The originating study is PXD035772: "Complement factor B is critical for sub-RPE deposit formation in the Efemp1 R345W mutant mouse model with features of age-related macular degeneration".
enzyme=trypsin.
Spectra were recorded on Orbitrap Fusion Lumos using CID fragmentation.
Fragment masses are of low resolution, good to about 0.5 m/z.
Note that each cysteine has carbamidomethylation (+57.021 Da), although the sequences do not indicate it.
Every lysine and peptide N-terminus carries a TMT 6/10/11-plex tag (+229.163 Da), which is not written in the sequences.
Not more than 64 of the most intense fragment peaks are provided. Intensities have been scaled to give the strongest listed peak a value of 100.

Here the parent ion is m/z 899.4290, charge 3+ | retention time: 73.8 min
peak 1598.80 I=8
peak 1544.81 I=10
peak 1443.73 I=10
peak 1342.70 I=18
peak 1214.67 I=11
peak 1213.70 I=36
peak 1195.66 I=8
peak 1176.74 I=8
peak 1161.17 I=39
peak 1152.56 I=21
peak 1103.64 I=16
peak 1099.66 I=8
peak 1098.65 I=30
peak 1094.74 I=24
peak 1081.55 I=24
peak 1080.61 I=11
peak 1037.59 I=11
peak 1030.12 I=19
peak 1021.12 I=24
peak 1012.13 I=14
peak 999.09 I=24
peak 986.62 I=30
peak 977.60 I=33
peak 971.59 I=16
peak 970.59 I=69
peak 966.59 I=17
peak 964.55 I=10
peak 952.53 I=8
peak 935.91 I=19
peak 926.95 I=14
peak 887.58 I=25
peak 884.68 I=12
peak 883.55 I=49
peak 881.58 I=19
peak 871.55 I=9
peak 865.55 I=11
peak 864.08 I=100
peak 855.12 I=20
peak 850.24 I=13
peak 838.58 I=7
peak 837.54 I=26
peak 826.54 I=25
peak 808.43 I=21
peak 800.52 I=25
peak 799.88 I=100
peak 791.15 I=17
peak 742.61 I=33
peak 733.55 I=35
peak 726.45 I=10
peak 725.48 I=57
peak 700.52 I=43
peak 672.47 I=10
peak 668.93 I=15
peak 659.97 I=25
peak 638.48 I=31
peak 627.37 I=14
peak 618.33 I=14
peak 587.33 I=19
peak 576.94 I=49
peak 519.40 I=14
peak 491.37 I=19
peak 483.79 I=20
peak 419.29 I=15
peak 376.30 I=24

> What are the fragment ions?
376.30 is y1 | 419.29 is b5 2+ | 483.79 is b6 2+ | 491.37 is y2 | 519.40 is b7 2+ | 576.94 is b8 2+ | 587.33 is b3 | 627.37 is b9 2+ | 638.48 is y3 | 668.93 is b10-H2O 2+ | 700.52 is b4 | 725.48 is y4 | 726.45 is y4 isotope | 733.55 is b11-H2O 2+ | 742.61 is b11 2+ | 791.15 is b12-H2O 2+ | 799.88 is b12 2+ | 808.43 is y5-H2O | 826.54 is y5 | 837.54 is b5 | 838.58 is b5 isotope | 855.12 is b13-H2O 2+ | 864.08 is b13 2+ | 865.55 is y6-H2O | 883.55 is y6 | 884.68 is y6 isotope | 926.95 is b15-H2O 2+ | 935.91 is b15 2+ | 952.53 is y7-H2O | 966.59 is b6 | 970.59 is y7 | 971.59 is y7 isotope | 977.60 is b16-H2O 2+ | 986.62 is b16 2+ | 999.09 is y16 2+ | 1021.12 is b17-H2O 2+ | 1030.12 is b17 2+ | 1037.59 is b7 | 1080.61 is y8-H2O | 1094.74 is b18-H2O 2+ | 1098.65 is y8 | 1099.66 is y8 isotope | 1103.64 is b18 2+ | 1161.17 is b19 2+ | 1176.74 is y19 2+ | 1195.66 is y9-H2O | 1213.70 is y9 | 1214.67 is y9 isotope | 1342.70 is y10 | 1443.73 is y11 | 1544.81 is y12 | 1598.80 is b12

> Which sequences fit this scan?
- DNQIHEADTTEDQSGTSFDK - very high

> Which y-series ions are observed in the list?
y1, y2, y3, y4, y5, y6, y7, y8, y9, y10, y11, y12, y16 and y19.

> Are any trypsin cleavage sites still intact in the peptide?
It has none.

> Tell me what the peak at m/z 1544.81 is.
m/z 1544.81 is due to y12, that is, the last 12 residues (TTEDQSGTSFDK), charge 1+.